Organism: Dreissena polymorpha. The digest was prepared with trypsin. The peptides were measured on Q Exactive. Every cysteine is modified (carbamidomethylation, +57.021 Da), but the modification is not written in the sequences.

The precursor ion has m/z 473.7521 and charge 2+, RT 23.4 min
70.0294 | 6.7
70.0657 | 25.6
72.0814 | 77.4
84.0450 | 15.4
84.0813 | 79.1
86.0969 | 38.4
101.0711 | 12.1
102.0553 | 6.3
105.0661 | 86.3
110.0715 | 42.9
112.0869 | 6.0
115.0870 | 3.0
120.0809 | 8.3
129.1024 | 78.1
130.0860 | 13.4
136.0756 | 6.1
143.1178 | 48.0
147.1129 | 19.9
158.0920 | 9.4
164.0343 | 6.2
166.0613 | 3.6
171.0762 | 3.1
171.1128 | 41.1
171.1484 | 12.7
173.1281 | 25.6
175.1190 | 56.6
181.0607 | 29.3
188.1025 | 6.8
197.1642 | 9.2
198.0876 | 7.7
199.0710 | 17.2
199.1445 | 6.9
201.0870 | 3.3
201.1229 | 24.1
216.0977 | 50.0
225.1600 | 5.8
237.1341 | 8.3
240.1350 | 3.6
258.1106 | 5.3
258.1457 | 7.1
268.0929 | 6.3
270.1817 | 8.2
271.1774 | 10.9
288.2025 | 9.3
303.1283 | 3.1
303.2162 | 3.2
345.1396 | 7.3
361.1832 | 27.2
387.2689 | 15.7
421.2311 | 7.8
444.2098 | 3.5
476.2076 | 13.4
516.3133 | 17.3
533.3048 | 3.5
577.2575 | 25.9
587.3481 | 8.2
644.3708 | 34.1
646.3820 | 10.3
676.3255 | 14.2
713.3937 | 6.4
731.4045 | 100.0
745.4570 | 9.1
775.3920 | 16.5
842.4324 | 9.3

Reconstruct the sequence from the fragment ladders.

The precursor appears at m/z 473.7521 with charge 2+; its neutral mass is 945.490 Da.

y series, C-terminal end first, starting from the mass of water plus a proton (19.018):
y1 175.1190: +156.1012 = R
y2 288.2025: +113.0835 = L/I
y3 387.2689: +99.0664 = V
y4 516.3133: +129.0444 = E
y5 587.3481: +71.0348 = A
y6 644.3708: +57.0227 = G
y7 731.4045: +87.0337 = S
From the final y ion to the whole peptide (MH+): 215.09 = a gap that may be N + T, or Q + S (this step gives no order)

b series, reading in from the N-terminus, initial value a proton (1.007):
b2 216.0977: +215.0904 = a gap that may be N + T, or Q + S (this step gives no order)
b3 303.1283: +87.0306 = S

Sequence with mass gaps: [215.0904 Da]SGAEVLR. L stands for leucine or isoleucine, which have the same mass.

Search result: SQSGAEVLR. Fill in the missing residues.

SQ weighs 215.091, for the gap of 215.0904.
Whole peptide: calculated 945.488 Da, measured 945.490.

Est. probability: 0.99
Interpreted peaks: immonium V at 72.0814; immonium E-H2O at 84.0450; immonium L/I at 86.0969; immonium Q at 101.0711; immonium E at 102.0553; immonium R-NH3 at 112.0869; y1-NH3 at 158.0920; y1 at 175.1190; a2 at 188.1025; b2-H2O at 198.0876; b2-NH3 at 199.0710; b2 at 216.0977; y2-NH3 at 271.1774; y2 at 288.2025; b3 at 303.1283; internal SGAE at 345.1396; y3 at 387.2689; y8-H2O^2 at 421.2311; y4 at 516.3133; y5 at 587.3481; y6 at 644.3708; y7-H2O at 713.3937; y7 at 731.4045; y8-NH3 at 842.4324